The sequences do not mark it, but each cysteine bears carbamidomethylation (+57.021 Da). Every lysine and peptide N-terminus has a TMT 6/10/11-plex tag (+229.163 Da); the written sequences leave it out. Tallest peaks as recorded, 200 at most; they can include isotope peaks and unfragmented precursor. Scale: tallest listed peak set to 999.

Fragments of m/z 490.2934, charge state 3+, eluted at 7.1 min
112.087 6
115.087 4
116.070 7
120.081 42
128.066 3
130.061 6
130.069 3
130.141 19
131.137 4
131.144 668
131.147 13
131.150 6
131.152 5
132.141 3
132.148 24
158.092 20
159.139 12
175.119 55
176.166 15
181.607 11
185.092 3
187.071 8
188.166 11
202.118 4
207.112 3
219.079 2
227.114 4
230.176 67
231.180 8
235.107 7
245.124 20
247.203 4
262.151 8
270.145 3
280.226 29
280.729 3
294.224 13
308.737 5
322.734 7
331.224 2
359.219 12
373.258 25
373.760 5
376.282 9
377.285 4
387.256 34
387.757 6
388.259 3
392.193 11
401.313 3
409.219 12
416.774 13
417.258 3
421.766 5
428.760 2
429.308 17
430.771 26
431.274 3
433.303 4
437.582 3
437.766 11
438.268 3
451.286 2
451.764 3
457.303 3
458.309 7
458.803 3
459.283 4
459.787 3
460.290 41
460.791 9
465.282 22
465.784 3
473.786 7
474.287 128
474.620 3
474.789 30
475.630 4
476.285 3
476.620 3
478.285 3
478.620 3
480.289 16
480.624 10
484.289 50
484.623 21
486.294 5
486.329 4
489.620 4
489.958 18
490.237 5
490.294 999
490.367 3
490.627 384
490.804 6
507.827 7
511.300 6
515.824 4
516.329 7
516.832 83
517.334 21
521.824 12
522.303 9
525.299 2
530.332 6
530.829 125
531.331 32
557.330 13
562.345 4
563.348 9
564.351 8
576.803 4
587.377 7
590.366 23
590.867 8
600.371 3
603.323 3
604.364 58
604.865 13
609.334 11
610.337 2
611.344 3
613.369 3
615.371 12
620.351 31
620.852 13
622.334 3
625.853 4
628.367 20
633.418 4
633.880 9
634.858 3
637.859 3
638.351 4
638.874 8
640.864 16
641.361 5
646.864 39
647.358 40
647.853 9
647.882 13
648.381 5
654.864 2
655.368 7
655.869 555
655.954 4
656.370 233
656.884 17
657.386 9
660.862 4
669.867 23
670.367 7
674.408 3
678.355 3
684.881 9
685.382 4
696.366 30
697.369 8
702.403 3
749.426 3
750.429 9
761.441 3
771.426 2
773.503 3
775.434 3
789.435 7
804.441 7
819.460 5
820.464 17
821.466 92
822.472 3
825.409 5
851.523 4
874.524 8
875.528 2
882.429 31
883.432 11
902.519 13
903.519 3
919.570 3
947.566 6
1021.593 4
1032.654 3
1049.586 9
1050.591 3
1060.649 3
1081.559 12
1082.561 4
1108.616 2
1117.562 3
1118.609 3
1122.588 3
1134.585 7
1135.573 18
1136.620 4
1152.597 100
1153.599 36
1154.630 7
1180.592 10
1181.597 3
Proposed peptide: KGESSLFSR
Probability: 99%
Other possibilities: none close
Modified residues: only the fixed ones
Error: +9.0 ppm
Matched intensity: 57%
Bonds covered: 8 of 8
Protein's organism: Escherichia coli
Neutral mass: 1467.858 Da
Peptide ends: one end was not made by the enzyme
Order not shown by the fragments: none
Assignments: 112.087 [imm R-17], 120.081 [imm F], 130.141 [tag reporter], 131.137 [tag reporter], 131.144 [tag reporter], 131.147 [tag reporter], 131.150 [tag reporter], 158.092 [y1-17], 175.119 [y1], 245.124 [y2-17], 262.151 [y2], 294.224 [b1^2+], 322.734 [b2^2+], 387.256 [b3^2+], 387.757 [b3^2+ 13C], 388.259 [b3^2+ 13C2], 392.193 [y3-17], 409.219 [y3], 421.766 [b4-18^2+], 430.771 [b4^2+], 431.274 [b4^2+ 13C], 465.282 [b5-18^2+], 465.784 [b5-18^2+ 13C], 474.287 [b5^2+], 474.789 [b5^2+ 13C], 484.289 [p-18^3+], 484.623 [p-18^3+ 13C], 490.294 [p^3+], 490.627 [p^3+ 13C], 521.824 [b6-18^2+], 522.303 [y4], 530.829 [b6^2+], 531.331 [b6^2+ 13C], 604.364 [b7^2+], 604.865 [b7^2+ 13C], 609.334 [y5], 610.337 [y5 13C], 638.874 [b8-18^2+], 647.882 [b8^2+], 648.381 [b8^2+ 13C], 678.355 [y6-18], 696.366 [y6], 697.369 [y6 13C], 773.503 [b3], 825.409 [y7], 882.429 [y8], 883.432 [y8 13C], 919.570 [a5], 947.566 [b5], 1032.654 [a6], 1060.649 [b6]

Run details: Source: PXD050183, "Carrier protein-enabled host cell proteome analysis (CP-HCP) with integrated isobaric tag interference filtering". Biological source: Escherichia coli. Sample conditions: strain: DH5-alpha; material: cell lysate digest; medium: LB broth. Proteolysis: trypsin. These are HCD spectra acquired on Orbitrap Fusion.